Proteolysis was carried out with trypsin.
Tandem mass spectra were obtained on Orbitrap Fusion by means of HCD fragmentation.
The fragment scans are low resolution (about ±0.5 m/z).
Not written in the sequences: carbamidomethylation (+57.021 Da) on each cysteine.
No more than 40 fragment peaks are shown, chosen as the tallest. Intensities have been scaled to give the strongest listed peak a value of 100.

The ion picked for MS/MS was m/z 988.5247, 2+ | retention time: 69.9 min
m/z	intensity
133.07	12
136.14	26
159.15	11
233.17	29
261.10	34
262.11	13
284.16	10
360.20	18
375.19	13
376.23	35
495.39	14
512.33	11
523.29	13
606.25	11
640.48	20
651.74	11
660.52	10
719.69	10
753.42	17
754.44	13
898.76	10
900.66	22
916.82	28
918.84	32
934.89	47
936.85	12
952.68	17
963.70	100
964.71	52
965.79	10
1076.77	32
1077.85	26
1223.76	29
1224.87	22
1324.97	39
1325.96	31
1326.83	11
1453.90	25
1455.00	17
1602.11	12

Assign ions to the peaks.
m/z 375.19: y3
m/z 512.33: y4
m/z 640.48: y5
m/z 963.70: y8
m/z 1076.77: y9
m/z 1324.97: y11
m/z 1453.90: y12
m/z 261.10: b2
m/z 376.23: b3
m/z 523.29: b4
m/z 900.66: b7
m/z 1602.11: b13
m/z 233.17: a2
m/z 495.39: a4 or y4-NH3
m/z 753.42: b6 or y6
m/z 1223.76: y10 or b10
m/z 964.71: y8 M+1
m/z 1077.85: y9 M+1
m/z 1325.96: y11 M+1
m/z 1455.00: y12 M+1

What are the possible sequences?
M[Oxidation]LDFETFLPILQHISR
Confidence in the match: near certain

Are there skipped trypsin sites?
No, none.

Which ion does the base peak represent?
The peak at m/z 963.70 is y8: the last 8 residues (PILQHISR), charge 1+.

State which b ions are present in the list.
b2, b3, b4, b7 and b13.

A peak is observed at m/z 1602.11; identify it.
The peak at m/z 1602.11 comes from b13, that is, the first 13 residues (MLDFETFLPILQH), charge 1+.